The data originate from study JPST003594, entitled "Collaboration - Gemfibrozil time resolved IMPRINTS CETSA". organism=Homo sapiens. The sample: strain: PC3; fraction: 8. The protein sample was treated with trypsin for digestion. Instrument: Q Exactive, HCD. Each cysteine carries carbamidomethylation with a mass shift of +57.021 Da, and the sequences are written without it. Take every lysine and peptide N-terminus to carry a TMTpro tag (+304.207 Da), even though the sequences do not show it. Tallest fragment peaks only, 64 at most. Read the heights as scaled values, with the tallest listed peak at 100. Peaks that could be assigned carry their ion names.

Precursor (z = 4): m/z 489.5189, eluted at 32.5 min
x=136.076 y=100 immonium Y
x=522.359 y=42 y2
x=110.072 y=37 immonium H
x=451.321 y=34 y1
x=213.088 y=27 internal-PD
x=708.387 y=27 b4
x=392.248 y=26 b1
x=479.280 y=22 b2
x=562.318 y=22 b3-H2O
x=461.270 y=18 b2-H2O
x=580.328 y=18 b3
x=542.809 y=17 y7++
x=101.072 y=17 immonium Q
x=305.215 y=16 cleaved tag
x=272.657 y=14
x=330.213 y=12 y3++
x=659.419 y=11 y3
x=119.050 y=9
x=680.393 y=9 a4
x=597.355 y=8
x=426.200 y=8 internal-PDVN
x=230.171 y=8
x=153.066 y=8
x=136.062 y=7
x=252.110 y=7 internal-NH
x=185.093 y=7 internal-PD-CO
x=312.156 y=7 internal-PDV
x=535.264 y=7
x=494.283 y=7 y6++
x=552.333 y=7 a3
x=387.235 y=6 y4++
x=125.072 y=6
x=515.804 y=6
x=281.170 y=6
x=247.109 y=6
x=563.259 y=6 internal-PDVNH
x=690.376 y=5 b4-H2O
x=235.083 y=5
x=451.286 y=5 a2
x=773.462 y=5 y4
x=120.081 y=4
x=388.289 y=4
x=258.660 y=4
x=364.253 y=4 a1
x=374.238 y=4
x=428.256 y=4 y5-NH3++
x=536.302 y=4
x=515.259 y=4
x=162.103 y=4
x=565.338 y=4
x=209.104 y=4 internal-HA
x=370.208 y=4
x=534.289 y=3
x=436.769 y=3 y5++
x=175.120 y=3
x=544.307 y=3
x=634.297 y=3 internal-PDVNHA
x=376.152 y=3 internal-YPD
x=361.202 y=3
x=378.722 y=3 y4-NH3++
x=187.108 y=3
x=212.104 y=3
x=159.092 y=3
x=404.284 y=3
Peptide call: SSTQYPDVNHAK 99%
Mods: only the fixed ones
Chemical formula: C73[13C]14H137N19[15N]4O27
Monoisotopic mass: 1954.0405 Da
Matched intensity: 79%
Cleavages seen: 11 of 11
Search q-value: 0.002
Source protein: Malate dehydrogenase, cytoplasmic (MDH1, P40925)
Protein positions: 188-199
Protein's organism: Homo sapiens
Observed mass: 1954.046 Da
Peptide ends: one end was not made by the enzyme
Order not shown by the fragments: none